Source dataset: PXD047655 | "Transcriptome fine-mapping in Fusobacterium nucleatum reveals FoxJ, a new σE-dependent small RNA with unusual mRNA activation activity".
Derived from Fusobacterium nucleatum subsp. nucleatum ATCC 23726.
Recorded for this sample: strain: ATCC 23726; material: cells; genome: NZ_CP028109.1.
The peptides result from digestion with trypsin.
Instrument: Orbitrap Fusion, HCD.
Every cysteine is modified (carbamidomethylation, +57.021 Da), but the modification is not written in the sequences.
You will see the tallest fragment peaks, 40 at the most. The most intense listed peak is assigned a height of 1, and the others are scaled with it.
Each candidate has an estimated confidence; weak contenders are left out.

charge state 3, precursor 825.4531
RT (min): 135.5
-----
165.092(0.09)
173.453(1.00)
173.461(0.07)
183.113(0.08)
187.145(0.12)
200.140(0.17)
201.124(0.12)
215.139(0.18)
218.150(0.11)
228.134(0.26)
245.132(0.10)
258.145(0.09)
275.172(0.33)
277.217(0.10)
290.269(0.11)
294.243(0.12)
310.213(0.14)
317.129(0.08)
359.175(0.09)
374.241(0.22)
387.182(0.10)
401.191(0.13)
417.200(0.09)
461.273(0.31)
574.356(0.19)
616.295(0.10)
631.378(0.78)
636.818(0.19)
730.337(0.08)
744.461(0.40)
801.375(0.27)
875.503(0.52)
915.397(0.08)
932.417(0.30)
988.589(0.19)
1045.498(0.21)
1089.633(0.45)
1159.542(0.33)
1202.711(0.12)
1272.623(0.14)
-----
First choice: LSDTAQNAMINIITIMLGLSVGAK
Chance of being right: 99%
Alternative assignments: none found
Precursor mass error: +3.7 ppm | Explained intensity: 76% | Bond coverage: 19 of 23 | Organism: Fusobacterium nucleatum | Measured neutral mass: 2473.337 Da | Stretches of unproven order: L1-S2, D3-T4, A5-Q6, A23-K24
Matched peaks:
-----
165.092(0.09) ?
173.453(1.00) ?
173.461(0.07) ?
183.113(0.08) b2-H2O
187.145(0.12) internal IT-CO
200.140(0.17) y2-H2O
201.124(0.12) b2
215.139(0.18) internal IT
218.150(0.11) y2
228.134(0.26) internal IN
245.132(0.10) internal MI
258.145(0.09) y3-NH3
275.172(0.33) y3
277.217(0.10) ?
290.269(0.11) ?
294.243(0.12) ?
310.213(0.14) ?
317.129(0.08) internal NAM
359.175(0.09) internal MIN
374.241(0.22) y4
387.182(0.10) ?
401.191(0.13) ?
417.200(0.09) b4
461.273(0.31) y5
574.356(0.19) y6
616.295(0.10) b6
631.378(0.78) y7
636.818(0.19) ?
730.337(0.08) b7
744.461(0.40) y8
801.375(0.27) b8
875.503(0.52) y9
915.397(0.08) b9-NH3
932.417(0.30) b9
988.589(0.19) y10
1045.498(0.21) b10
1089.633(0.45) y11
1159.542(0.33) b11
1202.711(0.12) y12
1272.623(0.14) b12
-----